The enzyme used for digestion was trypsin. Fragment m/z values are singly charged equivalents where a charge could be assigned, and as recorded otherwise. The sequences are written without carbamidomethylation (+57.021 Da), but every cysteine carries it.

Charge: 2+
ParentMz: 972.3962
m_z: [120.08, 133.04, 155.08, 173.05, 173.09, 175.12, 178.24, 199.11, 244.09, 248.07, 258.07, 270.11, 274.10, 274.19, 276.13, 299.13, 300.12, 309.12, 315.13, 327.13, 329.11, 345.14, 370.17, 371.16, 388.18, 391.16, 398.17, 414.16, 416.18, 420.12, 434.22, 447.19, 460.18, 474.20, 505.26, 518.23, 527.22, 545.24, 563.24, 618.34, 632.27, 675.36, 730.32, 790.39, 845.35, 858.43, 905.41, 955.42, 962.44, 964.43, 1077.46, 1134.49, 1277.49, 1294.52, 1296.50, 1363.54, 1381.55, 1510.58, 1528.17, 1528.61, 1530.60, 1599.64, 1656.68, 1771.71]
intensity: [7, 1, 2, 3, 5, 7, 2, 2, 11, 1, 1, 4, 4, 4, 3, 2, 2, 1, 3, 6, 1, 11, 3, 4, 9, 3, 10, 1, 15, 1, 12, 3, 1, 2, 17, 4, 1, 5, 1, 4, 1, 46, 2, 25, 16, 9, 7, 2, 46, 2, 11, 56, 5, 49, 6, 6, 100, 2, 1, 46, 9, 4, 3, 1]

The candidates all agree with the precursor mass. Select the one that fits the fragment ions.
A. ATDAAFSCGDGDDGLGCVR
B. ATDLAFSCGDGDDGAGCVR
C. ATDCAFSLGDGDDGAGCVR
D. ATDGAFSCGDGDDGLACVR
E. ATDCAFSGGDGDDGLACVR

The answer is D. In terms of matched b and y ions, the counts are 7 for A, 7 for B, 7 for C, 22 for D and 15 for E.

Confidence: firm
Marked peaks:
- 1381.55: y13
- 1134.49: y11
- 1294.52: y12
- 962.44: y9
- 675.36: y6
- 1528.61: y14
- 790.39: y7
- 505.26: y4
- 416.18: b5
- 434.22: y3
- 1077.46: y10
- 244.09: int(DGA)
- 345.14: b4
- 398.17: b5-18
- 388.18: a5
- 175.12: y1
- 120.08: immonium F
- 905.41: y8
- 1363.54: y13-18
- 327.13: b4-18
- 1277.49: y12-17
- 173.09: b2
- 545.24: b6-18
- 274.10: int(TDG)
- 1599.64: y15
- 274.19: y2
- 618.34: y5
- 270.11: b3-18
- 276.13: int(GAF)
- 173.05: int(DG)
- 1656.68: y16
- 391.16: int(DGAF)
- 1510.58: b16
- 155.08: b2-18
- 563.24: b6
- 632.27: b7-18
- 420.12: int(SCGD)
- 1771.71: y17
- 248.07: int(SC)
- 133.04: immonium C(cam)